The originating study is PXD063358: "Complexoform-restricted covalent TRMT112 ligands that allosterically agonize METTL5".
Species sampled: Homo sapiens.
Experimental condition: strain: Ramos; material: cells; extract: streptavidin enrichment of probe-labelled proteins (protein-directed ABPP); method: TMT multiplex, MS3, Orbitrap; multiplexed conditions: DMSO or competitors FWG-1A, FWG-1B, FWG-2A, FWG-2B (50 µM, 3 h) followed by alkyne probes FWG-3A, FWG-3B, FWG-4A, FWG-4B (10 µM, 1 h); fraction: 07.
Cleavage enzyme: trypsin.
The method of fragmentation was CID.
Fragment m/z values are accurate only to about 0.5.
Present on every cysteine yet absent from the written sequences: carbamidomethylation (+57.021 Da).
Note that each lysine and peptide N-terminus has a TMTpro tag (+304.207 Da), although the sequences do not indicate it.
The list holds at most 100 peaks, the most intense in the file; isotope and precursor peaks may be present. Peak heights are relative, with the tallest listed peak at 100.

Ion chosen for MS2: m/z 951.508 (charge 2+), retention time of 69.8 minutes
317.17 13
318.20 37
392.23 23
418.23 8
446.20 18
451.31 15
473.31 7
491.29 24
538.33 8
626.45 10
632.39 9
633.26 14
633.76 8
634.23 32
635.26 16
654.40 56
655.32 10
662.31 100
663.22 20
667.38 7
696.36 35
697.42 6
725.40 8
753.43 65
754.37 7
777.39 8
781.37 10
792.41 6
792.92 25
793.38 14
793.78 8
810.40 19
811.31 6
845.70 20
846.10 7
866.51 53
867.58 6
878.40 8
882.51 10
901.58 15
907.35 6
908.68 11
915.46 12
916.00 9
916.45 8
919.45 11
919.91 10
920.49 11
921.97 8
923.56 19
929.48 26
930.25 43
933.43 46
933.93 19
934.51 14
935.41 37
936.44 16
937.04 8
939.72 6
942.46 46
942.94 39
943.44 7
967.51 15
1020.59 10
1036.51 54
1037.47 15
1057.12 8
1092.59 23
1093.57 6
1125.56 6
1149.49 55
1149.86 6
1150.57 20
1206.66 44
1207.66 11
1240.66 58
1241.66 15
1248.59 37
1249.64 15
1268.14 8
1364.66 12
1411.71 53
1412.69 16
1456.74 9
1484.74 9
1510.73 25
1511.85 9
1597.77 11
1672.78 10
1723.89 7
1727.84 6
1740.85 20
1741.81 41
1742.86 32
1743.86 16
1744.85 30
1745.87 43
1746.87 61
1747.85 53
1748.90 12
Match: SVYVLTGTDSETLGR
Match confidence: almost certain
Bonds covered: 11 of 14 | Organism: Homo sapiens | Observed mass: 1901.001 Da
Fragment matches:
mz,ion
392.23,b_1+
446.20,y_4+
473.31,b_2-H2O+
491.29,b_2+
626.45,a_3+
654.40,b_3+
655.32,b_3+ isotope
662.31,y_6+
663.22,y_6+ isotope
725.40,a_4+
753.43,b_4+
754.37,b_4+ isotope
777.39,y_7+
866.51,b_5+
867.58,b_5+ isotope
878.40,y_8+
935.41,y_9+
936.44,y_9+ isotope
942.46,p-H2O++
967.51,b_6+
1036.51,y_10+
1037.47,y_10+ isotope
1125.56,b_8+
1149.49,y_11+
1240.66,b_9+
1241.66,b_9+ isotope
1248.59,y_12+
1249.64,y_12+ isotope
1411.71,y_13+
1412.69,y_13+ isotope
1456.74,b_11+
1510.73,y_14+
1511.85,y_14+ isotope
1727.84,b_14+